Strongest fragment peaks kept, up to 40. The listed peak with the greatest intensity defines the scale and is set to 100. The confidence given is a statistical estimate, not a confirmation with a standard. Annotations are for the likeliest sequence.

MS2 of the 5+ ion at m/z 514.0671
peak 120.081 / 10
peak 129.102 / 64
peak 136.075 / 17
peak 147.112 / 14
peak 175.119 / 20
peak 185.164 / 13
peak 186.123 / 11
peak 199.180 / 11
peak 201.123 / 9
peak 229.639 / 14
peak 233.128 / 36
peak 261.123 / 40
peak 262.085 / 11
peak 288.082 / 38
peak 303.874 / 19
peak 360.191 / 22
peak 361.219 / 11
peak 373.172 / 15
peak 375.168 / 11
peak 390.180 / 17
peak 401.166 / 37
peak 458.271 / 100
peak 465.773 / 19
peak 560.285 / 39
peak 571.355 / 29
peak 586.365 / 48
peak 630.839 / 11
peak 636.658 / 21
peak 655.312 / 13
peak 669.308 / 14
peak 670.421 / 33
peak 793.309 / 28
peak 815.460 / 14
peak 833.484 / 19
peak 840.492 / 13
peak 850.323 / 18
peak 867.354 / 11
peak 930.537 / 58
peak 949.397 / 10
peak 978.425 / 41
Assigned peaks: 175.119 (y1 +R) | 361.219 (y3 +SV) | 458.271 (y4 +P) | 229.639 (y4++) | 571.355 (y5 +L) | 670.421 (y6 +V) | 833.484 (y7 +Y) | 930.537 (y8 +P) | 465.773 (y8++) | 636.658 (y17+++) | 390.180 (b3 +KM(+15.99)N) | 560.285 (b5 +LG) | 186.123 (int GK) | 233.128 (int PY-CO) | 261.123 (int PY) | 262.085 (int M(+15.99)N) | 288.082 (int DN(+0.98)G) | 360.191 (int PYV) | 375.168 (int M(+15.99)NL) | 136.075 (imm(Y))
Leading candidate: KM(+15.99)NLGVGAYRDDN(+0.98)GKPYVLPSVR
Confidence: 85%
Mods: oxidation on M2 and deamidation on N13
Elemental formula: C112H180N32O35S
Cleavages seen: 10 of 22
Measured neutral mass: 2565.299 Da
Order not fixed by the main ion series: K1-N3, L4-G5, G7-K15, S21-V22

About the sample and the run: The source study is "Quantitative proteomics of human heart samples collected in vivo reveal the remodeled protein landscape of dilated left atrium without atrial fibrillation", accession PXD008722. This one is from Homo sapiens. Recorded for this sample: material: right atrium biopsy; clinical group: mitral valve regurgitation; fraction: 11. Digested with trypsin. Data were collected with HCD fragmentation on Q Exactive.